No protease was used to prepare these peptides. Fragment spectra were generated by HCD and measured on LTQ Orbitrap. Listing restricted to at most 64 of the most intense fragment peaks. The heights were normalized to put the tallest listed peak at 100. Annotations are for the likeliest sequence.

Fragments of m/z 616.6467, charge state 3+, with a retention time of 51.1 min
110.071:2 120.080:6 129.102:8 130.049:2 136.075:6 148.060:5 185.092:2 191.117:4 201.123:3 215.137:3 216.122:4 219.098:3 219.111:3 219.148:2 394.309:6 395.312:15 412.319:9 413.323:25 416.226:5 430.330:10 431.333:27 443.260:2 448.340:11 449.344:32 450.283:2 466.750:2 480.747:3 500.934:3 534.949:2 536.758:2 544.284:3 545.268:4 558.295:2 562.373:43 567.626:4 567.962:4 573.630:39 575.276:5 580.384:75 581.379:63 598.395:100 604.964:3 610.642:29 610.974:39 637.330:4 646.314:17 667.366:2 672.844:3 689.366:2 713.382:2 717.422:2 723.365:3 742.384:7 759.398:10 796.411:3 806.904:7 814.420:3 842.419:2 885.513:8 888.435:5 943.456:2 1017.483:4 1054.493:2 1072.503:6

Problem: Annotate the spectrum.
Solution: 148.06 -> y1 +E | 219.10 -> y2 +A | 575.28 -> y5 +ARE | 646.31 -> y6 +A | 759.40 -> y7 +L | 888.44 -> y8 +E | 1017.48 -> y9 +E | 573.63 -> y14+++ | 416.23 -> b6++ | 480.75 -> b7++ +E | 545.27 -> b8++ +E | 637.33 -> b10++ +LA | 672.84 -> b11++ +A | 130.05 -> y1-H2O | 191.12 -> b3-H2O++ | 814.42 -> b6-NH3 | 943.46 -> b7-NH3 | 1072.50 -> b8-NH3 | 536.76 -> b8-NH3++ | 806.90 -> b13-NH3++ | 842.42 -> b14-NH3++ | 215.14 -> a2 | 610.64 -> prec-H2O+++ | 610.97 -> prec-NH3+++ | 120.08 -> Imm-F

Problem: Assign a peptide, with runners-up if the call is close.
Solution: ELRRFEEELAAREAE
ID confidence: confident